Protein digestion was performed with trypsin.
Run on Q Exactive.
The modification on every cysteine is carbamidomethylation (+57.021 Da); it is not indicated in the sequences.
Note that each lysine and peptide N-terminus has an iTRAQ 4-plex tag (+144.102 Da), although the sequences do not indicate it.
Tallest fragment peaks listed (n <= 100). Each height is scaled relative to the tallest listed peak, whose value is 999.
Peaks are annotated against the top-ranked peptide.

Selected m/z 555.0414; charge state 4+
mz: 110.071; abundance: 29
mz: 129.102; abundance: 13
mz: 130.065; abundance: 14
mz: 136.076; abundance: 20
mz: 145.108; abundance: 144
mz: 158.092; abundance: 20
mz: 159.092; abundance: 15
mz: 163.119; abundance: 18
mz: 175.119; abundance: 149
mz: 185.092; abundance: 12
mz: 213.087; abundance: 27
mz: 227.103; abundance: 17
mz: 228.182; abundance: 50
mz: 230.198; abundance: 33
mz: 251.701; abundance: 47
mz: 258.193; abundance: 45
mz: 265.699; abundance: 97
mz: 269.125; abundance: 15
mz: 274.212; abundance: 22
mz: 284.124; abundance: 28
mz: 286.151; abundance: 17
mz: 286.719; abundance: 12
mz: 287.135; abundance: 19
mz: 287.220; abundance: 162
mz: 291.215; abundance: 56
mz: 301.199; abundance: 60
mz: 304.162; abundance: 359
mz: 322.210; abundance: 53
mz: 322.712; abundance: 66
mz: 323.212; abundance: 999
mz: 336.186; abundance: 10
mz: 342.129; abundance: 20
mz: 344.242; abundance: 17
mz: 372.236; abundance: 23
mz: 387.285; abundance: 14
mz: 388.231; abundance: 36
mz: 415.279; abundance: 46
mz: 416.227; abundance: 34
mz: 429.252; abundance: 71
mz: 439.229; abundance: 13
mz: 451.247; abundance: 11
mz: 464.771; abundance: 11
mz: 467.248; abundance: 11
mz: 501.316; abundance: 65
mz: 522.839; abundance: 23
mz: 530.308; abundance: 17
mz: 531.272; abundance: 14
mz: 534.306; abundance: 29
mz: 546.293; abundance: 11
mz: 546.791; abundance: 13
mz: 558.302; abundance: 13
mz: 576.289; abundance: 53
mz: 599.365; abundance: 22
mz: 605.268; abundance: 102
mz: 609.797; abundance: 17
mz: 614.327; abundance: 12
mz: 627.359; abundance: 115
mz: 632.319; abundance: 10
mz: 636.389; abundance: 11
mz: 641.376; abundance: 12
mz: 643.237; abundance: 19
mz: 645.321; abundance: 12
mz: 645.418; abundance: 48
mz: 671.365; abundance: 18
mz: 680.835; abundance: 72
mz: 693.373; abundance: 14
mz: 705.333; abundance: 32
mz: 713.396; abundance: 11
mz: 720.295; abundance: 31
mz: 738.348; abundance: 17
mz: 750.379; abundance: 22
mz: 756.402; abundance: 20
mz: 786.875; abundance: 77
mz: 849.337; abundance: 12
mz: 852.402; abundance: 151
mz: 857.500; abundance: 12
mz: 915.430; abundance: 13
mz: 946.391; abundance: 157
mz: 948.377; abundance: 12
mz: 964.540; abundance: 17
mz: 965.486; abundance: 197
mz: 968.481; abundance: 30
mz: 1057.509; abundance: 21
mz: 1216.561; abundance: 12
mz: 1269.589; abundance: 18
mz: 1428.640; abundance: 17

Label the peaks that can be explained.
145.11 -> tag ion | 158.09 -> y1-NH3 | 159.09 -> immonium W | 175.12 -> y1 | 185.09 -> int. DP-CO | 213.09 -> int. DP | 227.10 -> int. PE | 230.20 -> a1 | 258.19 -> b1 | 265.70 -> b2²⁺ | 284.12 -> int. PDA | 286.15 -> y2-H2O | 287.14 -> y2-NH3 | 304.16 -> y2 | 323.21 -> b3²⁺ | 342.13 -> int. PED | 344.24 -> int. AK | 388.23 -> int. KD | 415.28 -> int. AAK | 429.25 -> b5²⁺ | 464.77 -> b6²⁺ | 530.31 -> int. DAAK | 605.27 -> y4 | 609.80 -> y8²⁺ | 614.33 -> int. KPED | 627.36 -> int. PDAAK | 636.39 -> b8²⁺ | 643.24 -> int. PEDWD | 645.32 -> y9²⁺ | 645.42 -> b3 | 680.84 -> y10²⁺ | 720.30 -> y5 | 738.35 -> y11²⁺ | 786.88 -> y12²⁺ | 849.34 -> y6 | 857.50 -> b5 | 946.39 -> y7

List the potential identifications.
IKDPDAAKPEDWDER
Certainty: 99%

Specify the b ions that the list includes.
b1, b2, b3, b5, b6 and b8.

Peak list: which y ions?
y1, y2, y4, y5, y6, y7, y8, y9, y10, y11 and y12.

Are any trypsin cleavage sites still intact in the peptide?
Missed cleavages: 1; C-terminal to K2.